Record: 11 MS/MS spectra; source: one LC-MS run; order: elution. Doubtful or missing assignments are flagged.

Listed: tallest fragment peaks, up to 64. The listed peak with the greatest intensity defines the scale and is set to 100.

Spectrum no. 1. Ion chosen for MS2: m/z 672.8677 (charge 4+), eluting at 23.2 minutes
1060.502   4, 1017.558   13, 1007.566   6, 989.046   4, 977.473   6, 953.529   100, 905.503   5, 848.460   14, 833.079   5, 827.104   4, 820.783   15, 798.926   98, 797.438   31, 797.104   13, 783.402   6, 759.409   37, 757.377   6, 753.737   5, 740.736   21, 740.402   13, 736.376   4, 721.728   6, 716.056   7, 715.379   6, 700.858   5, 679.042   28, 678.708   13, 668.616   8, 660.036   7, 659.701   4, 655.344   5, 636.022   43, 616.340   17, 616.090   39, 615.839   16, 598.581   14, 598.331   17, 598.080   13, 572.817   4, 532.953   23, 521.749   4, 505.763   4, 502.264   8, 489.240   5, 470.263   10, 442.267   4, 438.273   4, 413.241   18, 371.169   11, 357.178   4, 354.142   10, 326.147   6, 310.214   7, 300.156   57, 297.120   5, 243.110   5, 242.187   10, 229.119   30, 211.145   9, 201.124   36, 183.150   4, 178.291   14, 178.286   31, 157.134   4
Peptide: DIALGGQGAPLVPAFHHALLAHPTER
Confidence in the match: 90%
Interpreted peaks: int(PL-CO) 183.150 | a2 201.124 | int(PL) 211.145 | b2 229.119 | int(GGQ) 243.110 | b3 300.156 | int(PLV) 310.214 | b4 413.241 | a5 442.267 | b5 470.263 | y4 502.264 | y14^3+ 532.953 | y10^2+ 572.817 | y23^4+ 598.080 | y23^4+ iso1 598.331 | y23^4+ iso2 598.581 | y24^4+ 615.839 | y24^4+ iso1 616.090 | y24^4+ iso2 616.340 | y17^3+ 636.022 | b7 655.344 | y18^3+ 659.701 | y18^3+ iso1 660.036 | p-NH3^4+ 668.616 | y19^3+ 678.708 | y19^3+ iso1 679.042 | y21^3+ 740.402 | y21^3+ iso1 740.736 | y22^3+ 759.409 | b9 783.402 | y23^3+ 797.104 | y23^3+ iso1 797.438 | y14^2+ 798.926 | y24^3+ 820.783 | y15^2+ 848.460 | y17^2+ 953.529 | y18^2+ 989.046 | y9 1007.566 | y19^2+ 1017.558

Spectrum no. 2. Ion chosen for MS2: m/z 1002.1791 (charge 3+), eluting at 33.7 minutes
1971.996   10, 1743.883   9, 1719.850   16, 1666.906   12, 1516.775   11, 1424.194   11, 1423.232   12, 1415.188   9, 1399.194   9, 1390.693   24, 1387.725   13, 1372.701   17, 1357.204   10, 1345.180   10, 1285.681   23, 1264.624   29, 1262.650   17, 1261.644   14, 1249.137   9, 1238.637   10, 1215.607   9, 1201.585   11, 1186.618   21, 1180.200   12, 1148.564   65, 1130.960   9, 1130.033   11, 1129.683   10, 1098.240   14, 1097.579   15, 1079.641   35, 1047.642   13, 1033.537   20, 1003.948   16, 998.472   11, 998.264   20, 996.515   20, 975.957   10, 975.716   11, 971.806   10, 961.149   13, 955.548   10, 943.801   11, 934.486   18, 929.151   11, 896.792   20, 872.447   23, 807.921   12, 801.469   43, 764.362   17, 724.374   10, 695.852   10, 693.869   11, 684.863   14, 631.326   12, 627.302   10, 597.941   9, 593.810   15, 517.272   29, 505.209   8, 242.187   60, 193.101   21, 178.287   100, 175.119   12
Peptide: RILLSSMPGC(cam)AVTEVEIDGVLHEYSTK
Confidence in the match: 90%
Interpreted peaks: y9^2+ 517.272 | b11^2+ 593.810 | y5 627.302 | y11^2+ 631.326 | b13-H2O^2+ 684.863 | b13^2+ 693.869 | y12^2+ 695.852 | y6 764.362 | b7 801.469 | b15^2+ 807.921 | b16^2+ 872.447 | b9 955.548 | y9 1033.537 | y10 1148.564 | b11 1186.618 | y11 1261.644 | y11 iso1 1262.650 | b12 1285.681 | y12 1390.693 | y15 1719.850 | b16 1743.883 | b18 1971.996

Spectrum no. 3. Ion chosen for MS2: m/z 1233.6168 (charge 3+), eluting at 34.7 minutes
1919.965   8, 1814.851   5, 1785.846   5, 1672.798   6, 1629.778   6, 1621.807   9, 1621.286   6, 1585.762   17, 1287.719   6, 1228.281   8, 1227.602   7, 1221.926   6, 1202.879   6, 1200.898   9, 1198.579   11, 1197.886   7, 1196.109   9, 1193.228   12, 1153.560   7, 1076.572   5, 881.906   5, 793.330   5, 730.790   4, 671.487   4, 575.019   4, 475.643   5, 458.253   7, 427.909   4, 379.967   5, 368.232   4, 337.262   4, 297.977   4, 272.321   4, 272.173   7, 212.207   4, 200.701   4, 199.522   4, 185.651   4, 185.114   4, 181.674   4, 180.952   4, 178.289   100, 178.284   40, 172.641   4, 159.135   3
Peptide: KIISSPTWSGLEDEHVSYNAGYTNVHELIPWR
Confidence in the match: 60%
Interpreted peaks: b3-H2O 337.262 | y3 458.253 | p-H2O^3+ 1227.602 | y27^2+ 1585.762 | b29^2+ 1621.286 | y29^2+ 1672.798 | y31^2+ 1785.846 | y16 1919.965

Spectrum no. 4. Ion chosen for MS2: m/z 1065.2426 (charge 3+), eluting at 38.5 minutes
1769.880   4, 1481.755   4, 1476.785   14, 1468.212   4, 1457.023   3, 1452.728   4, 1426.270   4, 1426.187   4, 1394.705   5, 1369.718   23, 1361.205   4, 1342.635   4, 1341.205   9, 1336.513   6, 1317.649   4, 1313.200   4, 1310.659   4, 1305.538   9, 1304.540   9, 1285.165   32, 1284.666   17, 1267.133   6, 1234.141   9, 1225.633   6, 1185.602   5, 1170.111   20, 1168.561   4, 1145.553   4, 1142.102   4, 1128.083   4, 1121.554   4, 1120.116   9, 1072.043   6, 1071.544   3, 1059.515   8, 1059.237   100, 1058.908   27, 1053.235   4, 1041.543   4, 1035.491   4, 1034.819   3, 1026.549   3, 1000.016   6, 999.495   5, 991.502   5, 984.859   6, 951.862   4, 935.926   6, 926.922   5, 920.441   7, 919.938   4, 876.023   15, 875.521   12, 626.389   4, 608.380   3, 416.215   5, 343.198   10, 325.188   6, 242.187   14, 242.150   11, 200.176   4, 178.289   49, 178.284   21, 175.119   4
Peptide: LQTLGLTQGTVVTISAEGEDEQKAVEHLVK
Confidence in the match: 90%
Interpreted peaks: b2 242.150 | b3-H2O 325.188 | b3 343.198 | b6-H2O 608.380 | b6 626.389 | y28^3+ 984.859 | y19^2+ 1041.543 | p-H2O^3+ 1059.237 | y22^2+ 1170.111 | y23-NH3^2+ 1225.633 | y23^2+ 1234.141 | y24^2+ 1284.666 | b25^2+ 1285.165 | y25^2+ 1341.205 | y26-NH3^2+ 1361.205 | y26^2+ 1369.718 | y27^2+ 1426.270 | y28^2+ 1476.785 | y13 1481.755

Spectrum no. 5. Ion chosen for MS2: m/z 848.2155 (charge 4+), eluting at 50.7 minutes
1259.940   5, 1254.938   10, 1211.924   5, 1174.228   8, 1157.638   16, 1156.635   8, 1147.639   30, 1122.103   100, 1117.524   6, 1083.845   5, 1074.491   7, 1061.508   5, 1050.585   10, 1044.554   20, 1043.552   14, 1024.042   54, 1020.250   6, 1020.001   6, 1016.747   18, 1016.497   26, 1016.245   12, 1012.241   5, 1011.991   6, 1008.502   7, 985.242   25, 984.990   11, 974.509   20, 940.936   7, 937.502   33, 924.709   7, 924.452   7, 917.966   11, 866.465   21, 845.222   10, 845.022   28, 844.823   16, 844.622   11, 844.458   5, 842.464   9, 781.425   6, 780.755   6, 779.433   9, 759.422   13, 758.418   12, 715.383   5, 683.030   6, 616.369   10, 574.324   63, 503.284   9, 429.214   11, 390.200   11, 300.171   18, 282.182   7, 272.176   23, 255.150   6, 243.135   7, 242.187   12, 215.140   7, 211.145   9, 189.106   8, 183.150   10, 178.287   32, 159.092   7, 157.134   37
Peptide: LIEEEALKENTQEVHAIVPVPIASYLLNEK
Confidence in the match: 90%
Interpreted peaks: int(PI-CO) 183.150 | int(PI) 211.145 | int(IE-CO) 215.140 | int(LK) 242.187 | int(IE) 243.135 | int(PIA) 282.182 | y5-NH3^2+ 300.171 | y3 390.200 | y4 503.284 | y10^2+ 574.324 | y5 616.369 | b18^3+ 683.030 | b19^3+ 715.383 | y6 779.433 | b21^3+ 780.755 | y7 866.465 | b16^2+ 917.966 | y8 937.502 | b17^2+ 974.509 | b18^2+ 1024.042 | y9 1050.585 | b20^2+ 1122.103 | y10 1147.639

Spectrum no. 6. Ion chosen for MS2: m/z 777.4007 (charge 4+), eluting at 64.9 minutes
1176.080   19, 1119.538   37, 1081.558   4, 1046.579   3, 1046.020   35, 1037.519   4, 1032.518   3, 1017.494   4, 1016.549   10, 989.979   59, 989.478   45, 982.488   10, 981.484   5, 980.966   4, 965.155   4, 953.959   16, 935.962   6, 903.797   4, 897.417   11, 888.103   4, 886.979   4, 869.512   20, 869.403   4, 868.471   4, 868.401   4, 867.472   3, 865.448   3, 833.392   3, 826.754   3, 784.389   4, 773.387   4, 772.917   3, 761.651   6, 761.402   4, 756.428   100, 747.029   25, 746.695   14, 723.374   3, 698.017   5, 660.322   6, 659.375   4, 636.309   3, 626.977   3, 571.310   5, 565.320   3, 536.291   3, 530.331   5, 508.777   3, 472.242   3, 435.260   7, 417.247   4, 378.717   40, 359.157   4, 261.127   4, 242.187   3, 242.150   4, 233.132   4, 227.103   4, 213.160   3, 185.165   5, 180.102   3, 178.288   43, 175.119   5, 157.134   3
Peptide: DASHYQQGQGTQLLHEIALM(ox)LPELLER
Confidence in the match: 90%
Interpreted peaks: y1 175.119 | int(PE) 227.103 | int(LM(ox)-CO) 233.132 | int(QL) 242.150 | int(LM(ox)) 261.127 | y6^2+ 378.717 | y3 417.247 | y7^2+ 435.260 | y8^2+ 508.777 | y4 530.331 | y9^2+ 565.320 | b17^3+ 636.309 | y5 659.375 | b20^3+ 746.695 | b20^3+ iso1 747.029 | y6 756.428 | p-CH4SO^4+ 761.402 | p-CH4SO^4+ iso1 761.651 | b21^3+ 784.389 | y7 869.512 | b16^2+ 897.417 | b17^2+ 953.959 | b18-NH3^2+ 980.966 | b18^2+ 989.478 | b18^2+ iso1 989.979 | y8 1016.549 | b19^2+ 1046.020 | y18^2+ 1046.579 | b20^2+ 1119.538 | b21^2+ 1176.080

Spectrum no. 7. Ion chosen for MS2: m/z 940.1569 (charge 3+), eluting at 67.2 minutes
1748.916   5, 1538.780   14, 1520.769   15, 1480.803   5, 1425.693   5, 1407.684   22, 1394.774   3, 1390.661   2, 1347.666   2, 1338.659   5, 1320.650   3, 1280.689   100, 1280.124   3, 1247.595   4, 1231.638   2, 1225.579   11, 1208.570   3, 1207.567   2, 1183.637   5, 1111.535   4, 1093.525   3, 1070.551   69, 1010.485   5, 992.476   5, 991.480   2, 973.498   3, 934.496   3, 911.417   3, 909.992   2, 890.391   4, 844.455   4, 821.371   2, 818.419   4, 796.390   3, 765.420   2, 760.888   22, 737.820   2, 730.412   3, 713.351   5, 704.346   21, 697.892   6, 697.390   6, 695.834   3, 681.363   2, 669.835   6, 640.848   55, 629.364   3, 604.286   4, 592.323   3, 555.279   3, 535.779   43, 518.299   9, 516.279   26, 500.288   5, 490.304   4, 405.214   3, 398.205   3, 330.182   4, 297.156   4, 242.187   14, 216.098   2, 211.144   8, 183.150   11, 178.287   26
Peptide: FTVGIYDDVTNLSLPLPENTLPNSAK
Confidence in the match: 99%
Interpreted peaks: int(LP-CO) 183.150 | int(LP) 211.144 | int(TN) 216.098 | b3-H2O 330.182 | b4 405.214 | a5 490.304 | b5-H2O 500.288 | y5 516.279 | b5 518.299 | y10^2+ 535.779 | int(PENTL) 555.279 | y11^2+ 592.323 | y6 629.364 | y12^2+ 640.848 | b6 681.363 | y13^2+ 697.390 | y13^2+ iso1 697.892 | y7 730.412 | b7 796.390 | y8 844.455 | b8 911.417 | y9 973.498 | b9-H2O 992.476 | b9 1010.485 | y10 1070.551 | b10-H2O 1093.525 | b10 1111.535 | y11 1183.637 | b11-H2O 1207.567 | b11-H2O iso1 1208.570 | b11 1225.579 | y12 1280.689 | b12-H2O 1320.650 | b12 1338.659 | b13-H2O 1407.684 | b13 1425.693 | y14 1480.803 | b14-H2O 1520.769 | b14 1538.780 | b16 1748.916

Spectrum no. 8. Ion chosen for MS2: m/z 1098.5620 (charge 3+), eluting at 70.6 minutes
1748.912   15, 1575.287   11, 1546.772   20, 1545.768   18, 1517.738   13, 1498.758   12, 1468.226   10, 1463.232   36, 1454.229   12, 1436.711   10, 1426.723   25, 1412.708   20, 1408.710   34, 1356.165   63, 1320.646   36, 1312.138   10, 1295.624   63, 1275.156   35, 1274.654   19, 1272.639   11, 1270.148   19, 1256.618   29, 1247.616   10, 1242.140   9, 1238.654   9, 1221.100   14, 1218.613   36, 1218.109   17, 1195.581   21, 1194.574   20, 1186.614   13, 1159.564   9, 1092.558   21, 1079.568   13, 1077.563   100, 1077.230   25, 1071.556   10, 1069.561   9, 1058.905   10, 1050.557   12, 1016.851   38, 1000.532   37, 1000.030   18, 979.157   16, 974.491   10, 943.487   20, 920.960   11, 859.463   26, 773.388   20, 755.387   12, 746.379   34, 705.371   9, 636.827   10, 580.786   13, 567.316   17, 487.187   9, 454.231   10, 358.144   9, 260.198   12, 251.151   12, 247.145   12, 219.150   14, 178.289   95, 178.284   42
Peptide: FVLSNGHGSM(ox)LIYSLLHLTGYDLPMEELK
Confidence in the match: 90%
Interpreted peaks: a2 219.150 | b2 247.145 | y2 260.198 | int(PME) 358.144 | int(PMEE) 487.187 | b12^2+ 636.827 | y6 746.379 | b7 755.387 | y13^2+ 773.388 | y7 859.463 | b17^2+ 943.487 | y8 974.491 | b18^2+ 1000.030 | b18^2+ iso1 1000.532 | b19^2+ 1050.557 | p-CH4SO^3+ 1077.230 | p-H2O^3+ 1092.558 | b11 1159.564 | y10 1194.574 | y10 iso1 1195.581 | b22^2+ 1218.109 | b22^2+ iso1 1218.613 | y22^2+ 1270.148 | b12 1272.639 | b23^2+ 1274.654 | b23^2+ iso1 1275.156 | y11 1295.624 | y12 1408.710 | b27^2+ 1517.738 | y13 1545.768 | y13 iso1 1546.772 | b16 1748.912

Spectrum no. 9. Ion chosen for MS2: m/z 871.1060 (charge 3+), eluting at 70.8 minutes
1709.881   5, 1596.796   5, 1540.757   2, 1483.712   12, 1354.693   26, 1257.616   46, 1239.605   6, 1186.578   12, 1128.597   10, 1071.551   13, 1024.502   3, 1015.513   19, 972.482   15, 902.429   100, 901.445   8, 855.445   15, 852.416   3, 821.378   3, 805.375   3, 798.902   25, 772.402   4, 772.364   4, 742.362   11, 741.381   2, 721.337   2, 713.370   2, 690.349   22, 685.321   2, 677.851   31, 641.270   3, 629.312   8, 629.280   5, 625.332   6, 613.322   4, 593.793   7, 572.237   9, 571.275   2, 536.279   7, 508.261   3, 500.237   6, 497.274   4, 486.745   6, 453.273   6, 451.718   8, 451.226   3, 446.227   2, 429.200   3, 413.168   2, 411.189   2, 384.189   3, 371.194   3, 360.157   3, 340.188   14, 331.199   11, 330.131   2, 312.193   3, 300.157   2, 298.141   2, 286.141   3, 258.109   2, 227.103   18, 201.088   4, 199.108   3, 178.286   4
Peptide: SPAGAIQFEAVDAPEIIPDPFDPSK
Confidence in the match: 60%
Also possible: PSAGAIQFEAVDAPEIIPDPFDPSK, probability 40%
These differ by one swap of neighbours.
Interpreted peaks (best match): int(PE-CO) 199.108 | int(EA) 201.088 | int(PE) 227.103 | int(AVD) 286.141 | int(APE) 298.141 | int(EAV) 300.157 | y3 331.199 | int(PEI) 340.188 | int(DPF) 360.157 | b5 384.189 | int(DAPE) 413.168 | y4-NH3 429.200 | y4 446.227 | y8^2+ 451.718 | int(PEII) 453.273 | b6 497.274 | y9^2+ 508.261 | int(PDPFD) 572.237 | b7 625.332 | y12^2+ 677.851 | y6 690.349 | y13^2+ 713.370 | b8 772.402 | y7 805.375 | b9 901.445 | y8 902.429 | b10 972.482 | y9 1015.513 | b11 1071.551 | y10 1128.597 | b12 1186.578 | b13-H2O 1239.605 | b13 1257.616 | y12 1354.693 | b15 1483.712 | y14 1540.757 | b16 1596.796 | b17 1709.881

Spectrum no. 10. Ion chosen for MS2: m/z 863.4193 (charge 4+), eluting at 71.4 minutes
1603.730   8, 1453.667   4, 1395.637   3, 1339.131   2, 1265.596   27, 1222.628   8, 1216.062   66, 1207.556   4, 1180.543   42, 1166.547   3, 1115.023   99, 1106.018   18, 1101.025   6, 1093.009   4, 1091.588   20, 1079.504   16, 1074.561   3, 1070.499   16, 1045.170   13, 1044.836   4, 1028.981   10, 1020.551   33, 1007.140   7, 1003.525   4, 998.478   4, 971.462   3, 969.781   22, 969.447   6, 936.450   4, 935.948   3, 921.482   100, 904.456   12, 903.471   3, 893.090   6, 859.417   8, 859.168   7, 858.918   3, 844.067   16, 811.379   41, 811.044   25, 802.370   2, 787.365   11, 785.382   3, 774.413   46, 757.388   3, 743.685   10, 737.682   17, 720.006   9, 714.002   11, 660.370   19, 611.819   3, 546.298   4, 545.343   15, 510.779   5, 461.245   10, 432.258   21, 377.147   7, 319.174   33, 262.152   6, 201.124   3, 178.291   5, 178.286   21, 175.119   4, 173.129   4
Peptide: SLEANNGHDGTWIAHPGLADTAMAVFNDILGSR
Confidence in the match: 99%
Interpreted peaks: a2 173.129 | y1 175.119 | b2 201.124 | y2 262.152 | y3 319.174 | int(FND) 377.147 | y4 432.258 | y8^2+ 461.245 | y9^2+ 510.779 | y5 545.343 | y10^2+ 546.298 | y11^2+ 611.819 | y6 660.370 | b21^3+ 720.006 | b22^3+ 743.685 | y7-NH3 757.388 | y7 774.413 | b23^3+ 787.365 | b15^2+ 802.370 | b24^3+ 811.044 | b24^3+ iso1 811.379 | b25^3+ 844.067 | p-H2O^4+ 858.918 | p-NH3^4+ 859.168 | p-NH3^4+ iso1 859.417 | b26^3+ 893.090 | y8-H2O 903.471 | y8-NH3 904.456 | y8 921.482 | b18^2+ 935.948 | b18^2+ iso1 936.450 | b28^3+ 969.447 | b19^2+ 971.462 | y9-NH3 1003.525 | b29^3+ 1007.140 | y9 1020.551 | b20^2+ 1028.981 | b30^3+ 1044.836 | b30^3+ iso1 1045.170 | b21-H2O^2+ 1070.499 | y10-NH3 1074.561 | b21^2+ 1079.504 | y10 1091.588 | b22-H2O^2+ 1106.018 | b22^2+ 1115.023 | b23^2+ 1180.543 | b24-NH3^2+ 1207.556 | b24^2+ 1216.062 | y11 1222.628 | b25^2+ 1265.596 | b26^2+ 1339.131 | b13 1395.637 | b28^2+ 1453.667 | b15 1603.730

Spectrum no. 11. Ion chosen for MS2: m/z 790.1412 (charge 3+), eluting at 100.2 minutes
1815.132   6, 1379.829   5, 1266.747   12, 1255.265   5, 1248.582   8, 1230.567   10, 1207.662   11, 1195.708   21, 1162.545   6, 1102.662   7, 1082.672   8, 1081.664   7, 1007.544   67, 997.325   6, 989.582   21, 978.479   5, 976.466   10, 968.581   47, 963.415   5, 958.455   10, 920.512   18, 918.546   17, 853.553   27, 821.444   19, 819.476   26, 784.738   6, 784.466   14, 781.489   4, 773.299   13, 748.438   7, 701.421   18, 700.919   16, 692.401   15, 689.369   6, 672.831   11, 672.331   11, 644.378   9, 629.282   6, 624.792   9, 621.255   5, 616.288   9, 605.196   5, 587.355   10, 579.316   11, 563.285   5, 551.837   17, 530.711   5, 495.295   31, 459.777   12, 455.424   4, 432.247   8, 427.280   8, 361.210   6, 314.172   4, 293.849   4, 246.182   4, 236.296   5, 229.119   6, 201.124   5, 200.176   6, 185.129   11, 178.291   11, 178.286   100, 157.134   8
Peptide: AHILEALAVALANIDPIIELIR
Confidence in the match: 90%
Interpreted peaks: y7^2+ 427.280 | b9^2+ 459.777 | b10^2+ 495.295 | b11^2+ 551.837 | b12^2+ 587.355 | b13^2+ 644.378 | b14-NH3^2+ 692.401 | b14^2+ 700.919 | b14^2+ iso1 701.421 | b7 748.438 | p-NH3^3+ 784.466 | b8 819.476 | y7 853.553 | b9 918.546 | y8 968.581 | b10 989.582 | y9 1081.664 | y9 iso1 1082.672 | b11 1102.662 | y10 1195.708 | y11 1266.747 | y12 1379.829
Likely co-fragmented peptide: LAEGEEFTVGQSISVELFADVK, 3+, precursor 790.07. Ions: b2 185.129 | y2 246.182 | b3 314.172 | y3 361.210 | y4 432.247 | y5 579.316 | b6 629.282 | y7 821.444 | y8 920.512 | b9 976.466 | y9 1007.544 | y11 1207.662 | b12 1248.582

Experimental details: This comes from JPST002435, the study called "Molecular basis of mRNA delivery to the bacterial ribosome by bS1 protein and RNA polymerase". The sample comes from Escherichia coli. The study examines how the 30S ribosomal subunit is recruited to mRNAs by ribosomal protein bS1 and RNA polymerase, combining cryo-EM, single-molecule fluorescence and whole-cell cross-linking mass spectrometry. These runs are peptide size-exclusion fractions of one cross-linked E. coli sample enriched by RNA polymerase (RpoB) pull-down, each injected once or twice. Recorded for this sample: fraction: peptide SEC fraction 6. The digestion used trypsin. The measurements used Orbitrap Fusion Lumos as the mass spectrometer and HCD for fragmentation.